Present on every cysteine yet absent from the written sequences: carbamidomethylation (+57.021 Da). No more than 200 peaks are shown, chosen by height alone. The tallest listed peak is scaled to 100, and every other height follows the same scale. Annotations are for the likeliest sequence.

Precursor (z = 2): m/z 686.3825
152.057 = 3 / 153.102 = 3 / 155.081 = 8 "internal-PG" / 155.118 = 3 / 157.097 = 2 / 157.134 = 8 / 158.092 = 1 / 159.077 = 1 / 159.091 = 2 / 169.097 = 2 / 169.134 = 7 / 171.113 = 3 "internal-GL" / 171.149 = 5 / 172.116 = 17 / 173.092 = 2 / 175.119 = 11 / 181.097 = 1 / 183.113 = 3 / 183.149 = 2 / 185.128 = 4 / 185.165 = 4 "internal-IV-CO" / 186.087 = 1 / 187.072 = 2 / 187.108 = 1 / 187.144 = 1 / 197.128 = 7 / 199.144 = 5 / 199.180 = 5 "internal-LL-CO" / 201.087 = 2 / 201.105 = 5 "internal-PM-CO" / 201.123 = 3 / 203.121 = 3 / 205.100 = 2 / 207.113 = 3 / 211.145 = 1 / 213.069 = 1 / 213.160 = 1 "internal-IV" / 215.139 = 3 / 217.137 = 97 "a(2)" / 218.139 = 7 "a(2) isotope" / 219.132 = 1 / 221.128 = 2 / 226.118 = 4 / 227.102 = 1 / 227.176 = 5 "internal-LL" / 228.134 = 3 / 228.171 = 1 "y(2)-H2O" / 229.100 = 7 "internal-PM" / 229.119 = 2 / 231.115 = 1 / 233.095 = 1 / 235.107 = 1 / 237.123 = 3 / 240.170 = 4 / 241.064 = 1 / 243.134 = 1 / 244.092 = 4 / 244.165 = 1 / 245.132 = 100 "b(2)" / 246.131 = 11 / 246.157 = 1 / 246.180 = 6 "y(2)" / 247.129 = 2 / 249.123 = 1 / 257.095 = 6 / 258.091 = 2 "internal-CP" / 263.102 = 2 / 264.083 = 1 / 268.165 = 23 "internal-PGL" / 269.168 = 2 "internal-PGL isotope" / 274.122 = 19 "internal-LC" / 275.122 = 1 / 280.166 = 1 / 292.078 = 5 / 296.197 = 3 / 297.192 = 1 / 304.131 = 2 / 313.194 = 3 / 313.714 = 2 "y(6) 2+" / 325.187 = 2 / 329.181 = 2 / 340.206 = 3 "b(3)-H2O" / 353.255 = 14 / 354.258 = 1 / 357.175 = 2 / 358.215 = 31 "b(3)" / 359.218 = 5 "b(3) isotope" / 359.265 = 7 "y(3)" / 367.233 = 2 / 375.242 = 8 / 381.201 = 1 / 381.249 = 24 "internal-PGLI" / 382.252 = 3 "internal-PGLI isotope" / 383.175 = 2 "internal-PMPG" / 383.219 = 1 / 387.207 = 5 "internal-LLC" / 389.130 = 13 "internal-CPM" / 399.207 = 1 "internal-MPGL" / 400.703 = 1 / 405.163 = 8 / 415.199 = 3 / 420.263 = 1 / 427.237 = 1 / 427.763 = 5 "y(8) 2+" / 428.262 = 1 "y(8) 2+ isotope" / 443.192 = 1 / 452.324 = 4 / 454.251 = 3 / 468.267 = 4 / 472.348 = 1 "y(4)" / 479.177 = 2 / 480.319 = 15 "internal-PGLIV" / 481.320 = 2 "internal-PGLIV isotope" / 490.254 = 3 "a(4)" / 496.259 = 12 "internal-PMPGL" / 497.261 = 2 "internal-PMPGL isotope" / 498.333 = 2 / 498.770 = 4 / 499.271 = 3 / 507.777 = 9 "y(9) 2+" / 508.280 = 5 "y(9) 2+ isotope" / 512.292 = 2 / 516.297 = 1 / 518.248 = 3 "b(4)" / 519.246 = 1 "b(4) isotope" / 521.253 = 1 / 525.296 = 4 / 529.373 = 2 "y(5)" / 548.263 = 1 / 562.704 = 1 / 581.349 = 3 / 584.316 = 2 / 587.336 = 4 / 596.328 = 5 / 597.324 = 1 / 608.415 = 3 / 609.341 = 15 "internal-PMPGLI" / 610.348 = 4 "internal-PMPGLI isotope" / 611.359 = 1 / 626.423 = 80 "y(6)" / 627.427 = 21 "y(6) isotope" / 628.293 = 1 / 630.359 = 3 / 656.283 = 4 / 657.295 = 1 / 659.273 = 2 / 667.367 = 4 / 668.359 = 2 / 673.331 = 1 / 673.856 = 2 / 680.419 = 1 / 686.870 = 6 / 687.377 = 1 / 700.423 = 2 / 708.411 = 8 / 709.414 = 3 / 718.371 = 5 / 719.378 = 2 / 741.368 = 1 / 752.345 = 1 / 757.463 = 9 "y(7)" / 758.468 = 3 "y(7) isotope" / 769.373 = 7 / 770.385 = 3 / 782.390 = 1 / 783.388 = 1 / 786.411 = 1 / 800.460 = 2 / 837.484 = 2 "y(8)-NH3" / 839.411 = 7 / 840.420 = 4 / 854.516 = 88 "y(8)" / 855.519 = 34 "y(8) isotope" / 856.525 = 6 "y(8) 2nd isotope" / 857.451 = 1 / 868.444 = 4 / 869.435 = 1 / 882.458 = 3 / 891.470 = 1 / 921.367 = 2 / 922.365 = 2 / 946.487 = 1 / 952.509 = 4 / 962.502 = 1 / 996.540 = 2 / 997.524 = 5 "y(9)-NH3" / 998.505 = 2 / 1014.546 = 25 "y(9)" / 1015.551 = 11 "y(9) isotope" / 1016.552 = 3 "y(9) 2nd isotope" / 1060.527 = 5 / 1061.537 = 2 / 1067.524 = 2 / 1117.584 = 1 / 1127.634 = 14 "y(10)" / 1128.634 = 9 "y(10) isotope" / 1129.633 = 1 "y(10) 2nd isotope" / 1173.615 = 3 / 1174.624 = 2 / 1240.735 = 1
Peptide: MLLCPMPGLIVK
Posterior probability: 99%
Modifications: only the fixed ones
Calculated mass: 1370.7488 Da
Precursor mass error: +1.2 ppm
Explained intensity: 66%
Bonds covered: 9 of 11
From protein: Propionyl-CoA carboxylase alpha chain (pccA, Q5LUF3)
Species: Ruegeria pomeroyi
Measured neutral mass: 1370.750 Da

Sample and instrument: Organisms in this study: Alteromonas macleodii and Ruegeria pomeroyi DSS-3. Sample details: strain: DSS-3; material: cells; medium: glucose + acetate. Proteins were digested with trypsin. Instrument = Orbitrap Fusion.